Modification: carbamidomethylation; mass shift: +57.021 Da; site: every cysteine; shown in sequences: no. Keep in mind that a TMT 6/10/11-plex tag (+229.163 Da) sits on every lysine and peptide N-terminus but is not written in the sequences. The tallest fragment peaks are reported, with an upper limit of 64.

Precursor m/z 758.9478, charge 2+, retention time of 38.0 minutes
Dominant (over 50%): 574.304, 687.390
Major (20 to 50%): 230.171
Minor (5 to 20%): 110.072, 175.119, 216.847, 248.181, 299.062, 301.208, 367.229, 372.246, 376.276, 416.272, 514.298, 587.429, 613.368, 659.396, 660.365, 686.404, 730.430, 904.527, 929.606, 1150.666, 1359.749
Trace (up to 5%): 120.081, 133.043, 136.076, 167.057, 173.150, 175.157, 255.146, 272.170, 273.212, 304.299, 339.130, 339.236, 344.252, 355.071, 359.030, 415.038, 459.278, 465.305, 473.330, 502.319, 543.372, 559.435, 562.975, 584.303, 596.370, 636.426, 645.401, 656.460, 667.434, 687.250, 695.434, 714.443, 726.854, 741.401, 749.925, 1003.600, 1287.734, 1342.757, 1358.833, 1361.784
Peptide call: HFVPTGVYIVR
Confidence in the match: 90%
Other contenders: none in contention
Mass error: +3.0 ppm; Intensity explained: 22%; Taxon: Rattus norvegicus; Stretches of unproven order: P4-V10
Marked peaks:
110.07 imm(H)
120.08 imm(F)
136.08 imm(Y)
175.12 y(1)+
230.17 whole tag
339.24 a(1)+
367.23 b(1)+
514.30 b(2)+
613.37 b(3)+
904.53 y(8)+
1003.60 y(9)+
1150.67 y(10)+

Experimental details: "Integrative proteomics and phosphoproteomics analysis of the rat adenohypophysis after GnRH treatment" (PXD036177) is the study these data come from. In terms of species, the sample is from Rattus norvegicus. Conditions of this sample: material: adenohypophysis; multiplexed conditions: negative control and GnRH (gonadorelin) treated. Proteins were proteolysed with trypsin. The peptide ions were fragmented by HCD; the mass spectrometer was Q Exactive HF.